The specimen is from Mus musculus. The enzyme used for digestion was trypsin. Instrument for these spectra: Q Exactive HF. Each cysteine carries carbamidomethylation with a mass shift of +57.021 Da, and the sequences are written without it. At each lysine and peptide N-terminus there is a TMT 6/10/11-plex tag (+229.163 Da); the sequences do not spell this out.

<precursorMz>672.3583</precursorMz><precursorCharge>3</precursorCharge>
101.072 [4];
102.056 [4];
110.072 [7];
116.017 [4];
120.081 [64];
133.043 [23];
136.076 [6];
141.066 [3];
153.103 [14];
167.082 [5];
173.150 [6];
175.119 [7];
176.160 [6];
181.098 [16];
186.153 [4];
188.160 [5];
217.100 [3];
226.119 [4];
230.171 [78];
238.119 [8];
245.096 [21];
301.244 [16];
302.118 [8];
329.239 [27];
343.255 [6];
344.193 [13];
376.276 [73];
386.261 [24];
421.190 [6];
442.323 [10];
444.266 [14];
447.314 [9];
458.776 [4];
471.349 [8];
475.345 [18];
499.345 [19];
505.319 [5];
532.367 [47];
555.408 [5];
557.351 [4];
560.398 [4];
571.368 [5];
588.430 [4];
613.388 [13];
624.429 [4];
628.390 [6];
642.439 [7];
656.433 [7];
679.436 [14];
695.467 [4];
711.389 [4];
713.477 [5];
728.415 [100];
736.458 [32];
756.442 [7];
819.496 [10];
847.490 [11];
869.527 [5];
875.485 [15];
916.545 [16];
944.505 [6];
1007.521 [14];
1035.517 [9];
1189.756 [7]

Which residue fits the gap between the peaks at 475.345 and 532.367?
Difference 57.022, in line with glycine (G) (residue mass 57.021).

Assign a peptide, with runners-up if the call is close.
{"VGINDFCPM(ox)GFGVK": "99%"}

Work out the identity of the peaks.
- 376.276: y1
- 475.345: y2
- 532.367: y3
- 679.436: y4
- 736.458: y5
- 329.239: b1
- 386.261: b2
- 499.345: b3
- 613.388: b4
- 728.415: b5
- 875.485: b6
- 1035.517: b7
- 819.496: y6-CH4SO
- 916.545: y7-CH4SO
- 711.389: b5-NH3
- 301.244: a1
- 471.349: a3
- 847.490: a6
- 1007.521: a7
- 217.100: int(PM(ox)-CO)
- 245.096: int(PM(ox))
- 302.118: int(PM(ox)G)
- 120.081: F immonium
- 133.043: C(cam) immonium
- 230.171: whole tag

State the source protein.
Biglycan (Bgn, P28653), residues 316 to 329.

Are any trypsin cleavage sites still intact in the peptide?
None present.